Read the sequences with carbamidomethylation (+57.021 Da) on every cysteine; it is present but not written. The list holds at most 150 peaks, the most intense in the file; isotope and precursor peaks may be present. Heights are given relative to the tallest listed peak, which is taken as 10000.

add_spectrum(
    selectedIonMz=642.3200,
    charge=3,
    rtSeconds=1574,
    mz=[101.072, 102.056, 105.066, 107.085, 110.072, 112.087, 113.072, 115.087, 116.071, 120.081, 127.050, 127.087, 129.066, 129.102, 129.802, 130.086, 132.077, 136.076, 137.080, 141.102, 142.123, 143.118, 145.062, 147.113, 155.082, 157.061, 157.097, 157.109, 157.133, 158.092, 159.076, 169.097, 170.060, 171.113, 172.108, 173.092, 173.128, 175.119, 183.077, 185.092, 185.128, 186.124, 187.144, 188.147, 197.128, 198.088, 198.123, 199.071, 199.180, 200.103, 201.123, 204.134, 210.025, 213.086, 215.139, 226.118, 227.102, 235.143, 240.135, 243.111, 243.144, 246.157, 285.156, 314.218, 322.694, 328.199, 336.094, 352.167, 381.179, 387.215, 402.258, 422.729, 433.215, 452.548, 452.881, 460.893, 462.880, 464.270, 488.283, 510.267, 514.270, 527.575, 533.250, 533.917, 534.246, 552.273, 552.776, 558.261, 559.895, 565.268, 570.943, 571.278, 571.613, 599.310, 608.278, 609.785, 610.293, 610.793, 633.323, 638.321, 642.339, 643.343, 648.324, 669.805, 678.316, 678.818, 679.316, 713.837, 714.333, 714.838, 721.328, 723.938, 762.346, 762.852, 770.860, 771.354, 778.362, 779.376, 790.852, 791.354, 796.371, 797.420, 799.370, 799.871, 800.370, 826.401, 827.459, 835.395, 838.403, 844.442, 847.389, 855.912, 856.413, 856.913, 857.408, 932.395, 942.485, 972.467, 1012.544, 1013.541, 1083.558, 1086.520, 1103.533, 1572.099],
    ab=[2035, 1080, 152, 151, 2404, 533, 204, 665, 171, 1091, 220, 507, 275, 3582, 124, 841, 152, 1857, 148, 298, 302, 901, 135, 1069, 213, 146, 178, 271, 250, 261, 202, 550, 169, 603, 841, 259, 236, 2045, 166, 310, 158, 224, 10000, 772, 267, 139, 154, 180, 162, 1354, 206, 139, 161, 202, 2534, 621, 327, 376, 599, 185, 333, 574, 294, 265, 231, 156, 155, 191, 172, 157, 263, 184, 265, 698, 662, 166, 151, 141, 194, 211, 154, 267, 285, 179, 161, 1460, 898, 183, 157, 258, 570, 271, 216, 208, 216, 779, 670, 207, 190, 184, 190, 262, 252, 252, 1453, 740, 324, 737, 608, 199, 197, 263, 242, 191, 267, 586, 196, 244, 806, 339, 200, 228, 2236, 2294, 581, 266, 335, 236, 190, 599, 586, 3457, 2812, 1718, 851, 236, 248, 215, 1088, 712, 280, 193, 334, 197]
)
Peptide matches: {"TILGNAHDNSEELERAR": "secure"}
Modified residues: none
Molecular formula: C78H129N27O30
Monoisotopic mass: 1923.9399 Da
Mass error: -0.9 ppm
Matched intensity: 58%
Cleavages seen: 12 of 16
Protein match: Serine/threonine-protein phosphatase 6 regulatory ankyrin repeat subunit B (ANKRD44, Q8N8A2)
Precursor neutral mass: 1923.938 Da
Residues whose order the peaks leave open: T1-I2, N9-E11, L13-E14
Explained peaks: 175.119 [y1], 246.157 [y2], 402.258 [y3], 322.694 [y5 2+], 387.215 [y6 2+], 1103.533 [y9], 552.273 [y9 2+], 609.785 [y10 2+], 678.316 [y11 2+], 713.837 [y12 2+], 770.860 [y13 2+], 799.370 [y14 2+], 533.250 [y14 3+], 855.912 [y15 2+], 570.943 [y15 3+], 215.139 [b2], 762.346 [b14 2+], 157.109 [y1-H2O], 158.092 [y1-NH3], 514.270 [y4-NH3], 972.467 [y8-NH3], 1086.520 [y9-NH3], 669.805 [y11-NH3 2+], 790.852 [y14-NH3 2+], 847.389 [y15-NH3 2+], 197.128 [b2-H2O], 187.144 [a2], 143.118 [int LG-CO], 171.113 [int LG], 243.111 [int GNA], 285.156 [int LGN], 102.056 [imm E], 110.072 [imm H], 112.087 [imm R-NH3], 188.147 [a2 iso1], 552.776 [y9 2+ iso1], 571.278 [y15 3+ iso1], 571.613 [y15 3+ iso2], 678.818 [y11 2+ iso1], 679.316 [y11 2+ iso2], 714.333 [y12 2+ iso1], 714.838 [y12 2+ iso2], 762.852 [b14 2+ iso1], 791.354 [y14-NH3 2+ iso1], 799.871 [y14 2+ iso1], 800.370 [y14 2+ iso2], 856.413 [y15 2+ iso1], 856.913 [y15 2+ iso2], 857.408 [y15 2+ iso3]

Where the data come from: Sample from Homo sapiens. Sample details: material: peripheral blood mononuclear cells; treatment: inflammatory stimulation plus dexamethasone; extract: cytoplasmic proteins. The proteins were cleaved with trypsin. Fragmented by HCD.